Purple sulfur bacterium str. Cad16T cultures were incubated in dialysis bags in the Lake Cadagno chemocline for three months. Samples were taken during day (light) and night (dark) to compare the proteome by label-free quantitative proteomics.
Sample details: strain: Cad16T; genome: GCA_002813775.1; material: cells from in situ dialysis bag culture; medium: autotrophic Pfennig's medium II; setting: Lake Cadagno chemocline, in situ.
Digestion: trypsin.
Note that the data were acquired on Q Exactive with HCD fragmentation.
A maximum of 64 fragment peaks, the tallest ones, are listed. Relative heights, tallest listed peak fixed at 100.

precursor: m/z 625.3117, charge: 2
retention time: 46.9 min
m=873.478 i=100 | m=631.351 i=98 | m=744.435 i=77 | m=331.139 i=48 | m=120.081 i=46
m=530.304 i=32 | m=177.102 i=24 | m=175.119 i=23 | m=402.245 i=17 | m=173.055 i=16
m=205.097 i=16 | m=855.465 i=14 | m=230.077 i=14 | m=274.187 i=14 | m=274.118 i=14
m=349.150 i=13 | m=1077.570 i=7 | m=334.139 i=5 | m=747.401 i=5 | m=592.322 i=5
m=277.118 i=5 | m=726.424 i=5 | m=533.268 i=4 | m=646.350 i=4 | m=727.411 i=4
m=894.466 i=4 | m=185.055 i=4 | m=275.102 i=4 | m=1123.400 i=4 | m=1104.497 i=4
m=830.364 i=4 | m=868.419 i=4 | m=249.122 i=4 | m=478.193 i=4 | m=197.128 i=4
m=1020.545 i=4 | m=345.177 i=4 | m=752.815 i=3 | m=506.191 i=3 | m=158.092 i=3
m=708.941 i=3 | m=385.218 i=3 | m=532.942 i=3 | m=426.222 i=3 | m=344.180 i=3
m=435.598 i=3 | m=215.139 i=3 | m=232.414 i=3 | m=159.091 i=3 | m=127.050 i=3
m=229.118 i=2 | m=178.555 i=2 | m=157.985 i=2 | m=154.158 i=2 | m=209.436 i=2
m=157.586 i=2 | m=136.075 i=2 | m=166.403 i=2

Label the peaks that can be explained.
mz,ion
175.119,y1 +R
274.187,y2 +V
402.245,y3 +Q
530.304,y4 +Q
631.351,y5 +T
744.435,y6 +L
873.478,y7 +E
1020.545,y8 +F
1077.570,y9 +G
173.055,b2 +GD
230.077,b3 +G
506.191,b5 +FE
158.092,y1-NH3
385.218,y3-NH3
726.424,y6-H2O
727.411,y6-NH3
855.465,y7-H2O
830.364,b8-H2O
478.193,a5
177.102,int(GF-CO)
197.128,int(LT-H2O)
205.097,int(GF)
215.139,int(LT)
249.122,int(FE-CO)
277.118,int(FE)
334.139,int(GFE)
344.180,int(ELT)
120.081,imm. F

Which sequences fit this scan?
GDGFELTQQVR
Certainty: 99%
Likely interfering peptide: VEQFTITDAAR (2+), giving b2 229.118, y5 533.268, y6 646.350, y7 747.401, y8 894.466